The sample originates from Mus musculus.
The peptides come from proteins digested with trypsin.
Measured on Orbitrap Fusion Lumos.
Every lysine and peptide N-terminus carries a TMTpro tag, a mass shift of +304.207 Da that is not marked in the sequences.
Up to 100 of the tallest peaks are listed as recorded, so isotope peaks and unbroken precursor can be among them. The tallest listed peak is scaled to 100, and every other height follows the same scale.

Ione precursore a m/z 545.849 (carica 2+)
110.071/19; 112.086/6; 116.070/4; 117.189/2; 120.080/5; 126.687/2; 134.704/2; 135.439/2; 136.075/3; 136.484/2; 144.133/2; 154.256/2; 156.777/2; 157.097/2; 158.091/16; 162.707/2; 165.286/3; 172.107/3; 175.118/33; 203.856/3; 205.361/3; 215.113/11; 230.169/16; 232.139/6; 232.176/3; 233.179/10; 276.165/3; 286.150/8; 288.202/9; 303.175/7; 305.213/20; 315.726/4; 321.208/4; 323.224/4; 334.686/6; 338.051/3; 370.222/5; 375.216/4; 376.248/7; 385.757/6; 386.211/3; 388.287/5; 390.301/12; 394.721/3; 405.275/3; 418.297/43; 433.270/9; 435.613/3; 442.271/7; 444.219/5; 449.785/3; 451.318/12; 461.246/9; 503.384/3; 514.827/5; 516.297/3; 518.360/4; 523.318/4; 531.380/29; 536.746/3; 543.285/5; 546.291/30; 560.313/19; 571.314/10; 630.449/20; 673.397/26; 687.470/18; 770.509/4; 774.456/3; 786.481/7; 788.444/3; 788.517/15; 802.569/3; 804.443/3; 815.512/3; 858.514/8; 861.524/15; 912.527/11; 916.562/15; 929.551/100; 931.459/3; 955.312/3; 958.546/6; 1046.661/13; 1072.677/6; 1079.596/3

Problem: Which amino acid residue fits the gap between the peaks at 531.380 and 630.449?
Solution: The gap comes to 99.069. The residue that fits is valine (V), residue mass 99.068.

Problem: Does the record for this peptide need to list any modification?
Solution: No, none to report.

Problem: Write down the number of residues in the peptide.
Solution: Residue count: 8.

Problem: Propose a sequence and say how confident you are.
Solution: LIVGTAGR (confident)

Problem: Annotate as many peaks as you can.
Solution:
y(1): 175.118
y(2): 232.139
y(3): 303.175
y(5): 461.246
y(6): 560.313
y(7): 673.397
b(1): 418.297
b(2): 531.380
b(3): 630.449
b(4): 687.470
b(5): 788.517
y(1)-NH3: 158.091
y(2)-NH3: 215.113
y(3)-NH3: 286.150
y(4)-H2O: 386.211
y(5)-NH3: 444.219
y(6)-NH3: 543.285
b(5)-H2O: 770.509
a(1): 390.301
a(2): 503.384
int(VG): 157.097
imm(R-NH3): 112.086
cleaved tag: 305.213

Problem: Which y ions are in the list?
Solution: y1, y2, y3, y5, y6 and y7.

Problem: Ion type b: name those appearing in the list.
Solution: b1, b2, b3, b4 and b5.

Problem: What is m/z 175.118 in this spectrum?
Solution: At m/z 175.118: y(1), corresponding to the last residue (R), charge 1+.

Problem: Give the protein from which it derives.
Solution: Mitotic checkpoint protein BUB3 (Bub3, Q9WVA3), residues 150 to 157.